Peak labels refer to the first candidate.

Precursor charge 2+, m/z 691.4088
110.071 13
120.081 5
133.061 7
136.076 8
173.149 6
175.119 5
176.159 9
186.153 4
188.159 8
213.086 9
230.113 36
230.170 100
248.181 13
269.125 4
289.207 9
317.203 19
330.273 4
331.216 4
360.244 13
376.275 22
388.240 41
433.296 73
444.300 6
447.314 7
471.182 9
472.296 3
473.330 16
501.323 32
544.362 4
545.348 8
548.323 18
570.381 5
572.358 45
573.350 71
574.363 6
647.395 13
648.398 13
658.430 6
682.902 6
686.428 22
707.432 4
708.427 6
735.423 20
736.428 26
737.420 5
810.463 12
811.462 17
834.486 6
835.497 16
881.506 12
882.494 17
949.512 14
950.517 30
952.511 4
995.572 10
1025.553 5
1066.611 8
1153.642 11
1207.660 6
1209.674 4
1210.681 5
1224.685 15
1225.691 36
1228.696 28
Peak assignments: 376.275 is y1 +K[TMT6plex]; 433.296 is y2 +G; 548.323 is y3 +D; 647.395 is y4 +V; 810.463 is y5 +Y; 881.506 is y6 +A; 317.203 is b1 +[TMT6plex]-S; 388.240 is b2 +A; 501.323 is b3 +L; 572.358 is b4 +A; 735.423 is b5 +Y; 834.486 is b6 +V; 949.512 is b7 +D; 289.207 is a1; 360.244 is a2; 473.330 is a3; 544.362 is a4; 707.432 is a5; 682.902 is precursor-NH3^2; 136.076 is imm. Y; 230.170 is intact tag
Proposed peptide: [TMT6plex]-SALAYVDGK[TMT6plex], very high
Mods: a TMT 6/10/11-plex tag on the N-terminus and a TMT 6/10/11-plex tag on K9
Chemical formula: C57[13C]8H106N12[15N]2O18
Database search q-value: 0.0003
From protein: Protein kinase C-binding protein NELL2 (NELL2, Q99435)
Protein's organism: Homo sapiens
Measured neutral mass: 1380.803 Da

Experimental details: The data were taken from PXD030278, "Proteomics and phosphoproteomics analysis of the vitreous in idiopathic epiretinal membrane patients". Material from Homo sapiens was analysed. The enzyme used for digestion was trypsin. How were the spectra acquired? On Orbitrap Exploris 480, using HCD.